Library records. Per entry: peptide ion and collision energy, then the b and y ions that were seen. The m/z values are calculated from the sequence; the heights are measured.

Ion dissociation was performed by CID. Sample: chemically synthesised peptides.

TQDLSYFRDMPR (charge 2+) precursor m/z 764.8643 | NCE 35
(230.114,1) (b2)
(272.172,5) (y2)
(345.140,6) (b3)
(403.212,57) (y3)
(411.208,1) (y6^2+)
(458.225,2) (b4)
(492.740,2) (y7^2+)
(506.248,1) (b8^2+)
(518.239,5) (y4)
(536.256,4) (y8^2+)
(545.257,1) (b5)
(592.798,99) (y9^2+)
(629.282,1) (b10^2+)
(650.311,12) (y10^2+)
(674.340,2) (y5)
(677.808,1) (b11^2+)
(708.320,2) (b6)
(714.340,3) (y11^2+)
(821.409,2) (y6)
(855.388,1) (b7)
(984.472,1) (y7)
(1011.489,6) (b8)
(1071.504,1) (y8)
(1126.516,100) (b9)
(1184.588,1) (y9)
(1257.557,10) (b10)
(1299.615,1) (y10)
(1354.610,3) (b11)

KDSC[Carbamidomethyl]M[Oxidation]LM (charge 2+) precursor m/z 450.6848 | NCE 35
(150.058,28) (y1)
(244.129,4) (b2)
(246.100,1) (b4^2+)
(263.142,15) (y2)
(319.617,8) (b5^2+)
(331.161,2) (b3)
(376.159,32) (b6^2+)
(410.178,6) (y3)
(491.192,5) (b4)
(570.208,3) (y4)
(638.227,26) (b5)
(657.240,3) (y5)
(751.311,100) (b6)
(772.267,1) (y6)

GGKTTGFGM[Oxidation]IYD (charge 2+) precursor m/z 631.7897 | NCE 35
(243.145,6) (b3)
(297.108,45) (y2)
(325.169,1) (b7^2+)
(344.193,7) (b4)
(410.192,11) (y3)
(427.197,10) (b9^2+)
(445.241,21) (b5)
(483.739,11) (b10^2+)
(502.262,12) (b6)
(557.228,31) (y4)
(565.271,91) (b11^2+)
(574.768,9) (y10^2+)
(603.279,74) (y11^2+)
(614.249,48) (y5)
(649.330,51) (b7)
(706.352,8) (b8)
(761.317,11) (y6)
(818.339,35) (y7)
(853.387,23) (b9)
(919.387,12) (y8)
(966.471,100) (b10)
(1020.434,13) (y9)
(1129.535,2) (b11)
(1148.529,1) (y10)

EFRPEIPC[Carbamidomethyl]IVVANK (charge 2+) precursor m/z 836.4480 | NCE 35
(261.156,3) (y2)
(277.118,1) (b2)
(332.193,7) (y3)
(402.226,1) (y7^2+)
(431.261,8) (y4)
(433.219,5) (b3)
(435.229,1) (b7^2+)
(450.752,1) (y8^2+)
(507.294,1) (y9^2+)
(515.245,4) (b8^2+)
(530.272,7) (b4)
(530.330,7) (y5)
(571.787,12) (b9^2+)
(571.816,12) (y10^2+)
(620.342,1) (y11^2+)
(621.321,16) (b10^2+)
(643.414,5) (y6)
(659.315,14) (b5)
(670.855,7) (b11^2+)
(698.392,2) (y12^2+)
(706.374,4) (b12^2+)
(763.395,3) (b13^2+)
(771.927,100) (y13^2+)
(772.399,100) (b6)
(803.444,3) (y7)
(869.452,1) (b7)
(900.497,22) (y8)
(1013.581,8) (y9)
(1029.482,6) (b8)
(1142.566,16) (b9)
(1142.624,16) (y10)
(1239.677,14) (y11)
(1241.635,28) (b10)
(1340.703,28) (b11)
(1395.778,1) (y12)
(1411.740,19) (b12)
(1525.783,7) (b13)
(1542.846,1) (y13)

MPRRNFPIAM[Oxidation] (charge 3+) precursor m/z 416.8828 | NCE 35
(166.053,10) (y1)
(193.104,1) (b3^2+)
(229.101,1) (b2)
(237.090,7) (y2)
(271.155,1) (b4^2+)
(328.176,1) (b5^2+)
(350.174,1) (y3)
(385.202,2) (b3)
(401.711,3) (b6^2+)
(447.227,1) (y4)
(450.237,1) (b7^2+)
(506.779,25) (b8^2+)
(510.774,1) (y8^2+)
(542.298,100) (b9^2+)
(559.300,3) (y9^2+)
(594.296,1) (y5)
(655.346,1) (b5)
(899.467,1) (b7)

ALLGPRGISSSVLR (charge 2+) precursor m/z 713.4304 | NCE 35
(288.203,7) (y2)
(298.213,3) (b3)
(333.208,1) (b7^2+)
(355.234,4) (b4)
(381.229,2) (y7^2+)
(387.271,6) (y3)
(409.740,1) (y8^2+)
(433.266,2) (b9^2+)
(452.287,1) (b5)
(474.303,8) (y4)
(520.298,6) (b11^2+)
(536.317,16) (y10^2+)
(561.336,16) (y5)
(564.828,21) (y11^2+)
(608.388,27) (b6)
(621.370,21) (y12^2+)
(626.375,4) (b13^2+)
(648.367,50) (y6)
(665.409,6) (b7)
(677.912,13) (y13^2+)
(761.452,17) (y7)
(778.493,13) (b8)
(818.473,72) (y8)
(865.525,11) (b9)
(952.557,10) (b10)
(974.574,1) (y9)
(1039.589,32) (b11)
(1071.627,2) (y10)
(1128.648,1) (y11)
(1138.658,80) (b12)
(1241.732,1) (y12)
(1251.742,100) (b13)

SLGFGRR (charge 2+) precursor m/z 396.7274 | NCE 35
(175.119,59) (y1)
(201.123,65) (b2)
(258.145,27) (b3)
(268.159,24) (y4^2+)
(296.669,100) (y5^2+)
(309.672,1) (b6^2+)
(331.220,6) (y2)
(353.211,29) (y6^2+)
(388.242,91) (y3)
(405.213,2) (b4)
(462.235,2) (b5)
(535.310,13) (y4)
(592.331,79) (y5)
(618.336,61) (b6)
(705.415,1) (y6)

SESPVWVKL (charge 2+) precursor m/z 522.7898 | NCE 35
(217.082,44) (b2)
(260.197,64) (y2)
(273.176,1) (y4^2+)
(304.114,20) (b3)
(322.710,1) (y5^2+)
(359.265,14) (y3)
(371.237,5) (y6^2+)
(401.167,2) (b4)
(414.753,34) (y7^2+)
(457.243,10) (b8^2+)
(479.274,1) (y8^2+)
(500.235,18) (b5)
(545.345,20) (y4)
(644.413,3) (y5)
(686.314,12) (b6)
(741.466,49) (y6)
(785.383,68) (b7)
(828.498,100) (y7)
(913.478,8) (b8)
(957.540,1) (y8)